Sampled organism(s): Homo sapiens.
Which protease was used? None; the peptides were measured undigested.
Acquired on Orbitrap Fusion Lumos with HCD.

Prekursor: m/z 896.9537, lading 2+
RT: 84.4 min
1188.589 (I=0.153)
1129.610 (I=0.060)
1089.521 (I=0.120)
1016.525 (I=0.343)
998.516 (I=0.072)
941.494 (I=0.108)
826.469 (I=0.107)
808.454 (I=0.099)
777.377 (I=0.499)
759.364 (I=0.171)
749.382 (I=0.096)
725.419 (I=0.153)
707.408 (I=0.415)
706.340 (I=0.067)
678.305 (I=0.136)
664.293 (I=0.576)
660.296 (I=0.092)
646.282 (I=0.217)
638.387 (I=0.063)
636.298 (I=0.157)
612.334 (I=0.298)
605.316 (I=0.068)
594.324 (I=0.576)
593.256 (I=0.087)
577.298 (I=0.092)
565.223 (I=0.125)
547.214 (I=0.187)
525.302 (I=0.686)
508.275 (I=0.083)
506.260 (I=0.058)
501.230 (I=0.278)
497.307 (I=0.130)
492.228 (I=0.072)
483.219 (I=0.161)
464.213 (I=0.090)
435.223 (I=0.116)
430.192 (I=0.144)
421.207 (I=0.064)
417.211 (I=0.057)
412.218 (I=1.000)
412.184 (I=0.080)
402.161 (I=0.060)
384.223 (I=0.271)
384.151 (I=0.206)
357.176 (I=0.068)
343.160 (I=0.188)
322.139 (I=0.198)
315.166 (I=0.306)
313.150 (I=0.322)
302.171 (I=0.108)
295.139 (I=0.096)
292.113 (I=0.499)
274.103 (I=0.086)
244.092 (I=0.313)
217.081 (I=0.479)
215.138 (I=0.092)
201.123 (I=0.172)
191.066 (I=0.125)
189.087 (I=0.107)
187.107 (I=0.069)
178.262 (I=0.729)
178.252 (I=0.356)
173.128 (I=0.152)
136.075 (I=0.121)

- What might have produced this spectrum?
  AGDVSAYIPTNVISITDG
How sure: 0.99

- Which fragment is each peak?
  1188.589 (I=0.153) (b12)
1129.610 (I=0.060) (y11)
1089.521 (I=0.120) (b11)
1016.525 (I=0.343) (y10)
998.516 (I=0.072) (y10-H2O)
941.494 (I=0.108) (?)
826.469 (I=0.107) (?)
808.454 (I=0.099) (?)
777.377 (I=0.499) (b8)
759.364 (I=0.171) (b8-H2O)
749.382 (I=0.096) (a8)
725.419 (I=0.153) (?)
707.408 (I=0.415) (?)
706.340 (I=0.067) (?)
678.305 (I=0.136) (?)
664.293 (I=0.576) (b7)
660.296 (I=0.092) (?)
646.282 (I=0.217) (b7-H2O)
638.387 (I=0.063) (?)
636.298 (I=0.157) (a7)
612.334 (I=0.298) (PTNVIS internal)
605.316 (I=0.068) (y6)
594.324 (I=0.576) (?)
593.256 (I=0.087) (?)
577.298 (I=0.092) (?)
565.223 (I=0.125) (?)
547.214 (I=0.187) (?)
525.302 (I=0.686) (PTNVI internal)
508.275 (I=0.083) (?)
506.260 (I=0.058) (?)
501.230 (I=0.278) (b6)
497.307 (I=0.130) (?)
492.228 (I=0.072) (y5)
483.219 (I=0.161) (b6-H2O)
464.213 (I=0.090) (?)
435.223 (I=0.116) (SAYI internal)
430.192 (I=0.144) (b5)
421.207 (I=0.064) (VSAY internal)
417.211 (I=0.057) (?)
412.218 (I=1.000) (PTNV internal)
412.184 (I=0.080) (b5-H2O)
402.161 (I=0.060) (?)
384.223 (I=0.271) (?)
384.151 (I=0.206) (?)
357.176 (I=0.068) (?)
343.160 (I=0.188) (b4)
322.139 (I=0.198) (SAY internal)
315.166 (I=0.306) (a4)
313.150 (I=0.322) (PTN internal)
302.171 (I=0.108) (SIT internal)
295.139 (I=0.096) (PTN-H2O internal)
292.113 (I=0.499) (y3)
274.103 (I=0.086) (y3-H2O)
244.092 (I=0.313) (b3)
217.081 (I=0.479) (?)
215.138 (I=0.092) (?)
201.123 (I=0.172) (?)
191.066 (I=0.125) (y2)
189.087 (I=0.107) (?)
187.107 (I=0.069) (?)
178.262 (I=0.729) (?)
178.252 (I=0.356) (?)
173.128 (I=0.152) (?)
136.075 (I=0.121) (Y immonium)

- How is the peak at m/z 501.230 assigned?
  For m/z 501.230, the assignment is b6: the first 6 residues (AGDVSA), charge 1+.